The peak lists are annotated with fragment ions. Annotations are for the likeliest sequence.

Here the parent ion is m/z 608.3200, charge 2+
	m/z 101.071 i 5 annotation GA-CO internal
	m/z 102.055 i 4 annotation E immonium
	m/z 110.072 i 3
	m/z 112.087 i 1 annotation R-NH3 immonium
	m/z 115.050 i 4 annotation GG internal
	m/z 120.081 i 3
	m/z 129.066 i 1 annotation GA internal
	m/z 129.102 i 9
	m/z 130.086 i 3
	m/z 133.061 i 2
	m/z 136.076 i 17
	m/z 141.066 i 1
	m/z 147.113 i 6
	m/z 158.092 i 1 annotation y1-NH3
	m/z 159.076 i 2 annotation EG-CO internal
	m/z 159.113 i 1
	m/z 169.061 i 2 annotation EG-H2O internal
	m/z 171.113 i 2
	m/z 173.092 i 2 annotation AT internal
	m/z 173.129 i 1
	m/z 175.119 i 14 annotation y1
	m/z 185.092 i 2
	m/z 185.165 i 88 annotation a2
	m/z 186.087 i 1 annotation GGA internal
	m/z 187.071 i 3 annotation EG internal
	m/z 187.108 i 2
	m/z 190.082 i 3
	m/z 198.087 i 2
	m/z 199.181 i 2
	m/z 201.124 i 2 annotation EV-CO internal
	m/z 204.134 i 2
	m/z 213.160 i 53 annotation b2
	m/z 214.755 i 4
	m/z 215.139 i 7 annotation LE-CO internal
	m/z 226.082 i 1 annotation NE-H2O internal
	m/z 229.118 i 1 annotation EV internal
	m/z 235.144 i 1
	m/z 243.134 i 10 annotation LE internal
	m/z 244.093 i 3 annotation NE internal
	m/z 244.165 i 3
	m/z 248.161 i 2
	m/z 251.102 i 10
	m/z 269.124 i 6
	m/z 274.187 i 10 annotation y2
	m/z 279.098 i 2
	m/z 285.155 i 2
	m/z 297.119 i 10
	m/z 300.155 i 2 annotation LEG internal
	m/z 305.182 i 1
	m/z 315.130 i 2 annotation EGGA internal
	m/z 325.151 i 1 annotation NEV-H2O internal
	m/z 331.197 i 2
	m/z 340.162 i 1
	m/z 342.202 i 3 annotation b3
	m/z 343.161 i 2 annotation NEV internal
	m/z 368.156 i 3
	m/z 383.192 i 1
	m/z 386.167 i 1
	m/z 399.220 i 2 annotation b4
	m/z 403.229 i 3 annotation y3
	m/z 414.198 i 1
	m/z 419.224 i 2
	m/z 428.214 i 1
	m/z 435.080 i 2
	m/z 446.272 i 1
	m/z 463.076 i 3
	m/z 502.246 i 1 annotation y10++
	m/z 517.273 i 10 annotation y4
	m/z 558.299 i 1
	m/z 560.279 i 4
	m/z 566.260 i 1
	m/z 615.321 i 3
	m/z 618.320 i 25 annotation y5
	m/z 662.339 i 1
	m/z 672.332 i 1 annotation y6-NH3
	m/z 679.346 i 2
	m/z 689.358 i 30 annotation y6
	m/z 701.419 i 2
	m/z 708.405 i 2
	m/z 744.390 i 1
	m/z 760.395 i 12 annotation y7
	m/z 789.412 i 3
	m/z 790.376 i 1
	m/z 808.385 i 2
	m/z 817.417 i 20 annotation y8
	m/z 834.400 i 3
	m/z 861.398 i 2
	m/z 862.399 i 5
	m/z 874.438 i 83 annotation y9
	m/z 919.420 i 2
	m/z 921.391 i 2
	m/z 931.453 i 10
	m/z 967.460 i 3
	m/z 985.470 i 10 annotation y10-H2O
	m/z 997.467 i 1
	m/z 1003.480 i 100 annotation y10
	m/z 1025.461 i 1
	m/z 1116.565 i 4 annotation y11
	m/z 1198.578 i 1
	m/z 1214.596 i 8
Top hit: VLEGGAATNEVR (prob. 0.99)
Modified residues: none; Chemical formula: C50H86N16O19; Theoretical neutral mass: 1214.6255 Da; Precursor neutral mass: 1214.625 Da

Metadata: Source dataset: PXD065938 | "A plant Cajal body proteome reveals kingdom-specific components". Taxon: Nicotiana benthamiana. The peptides come from proteins digested with trypsin. Multiply charged fragments may be listed at their singly charged m/z, since the data were charge-deconvoluted.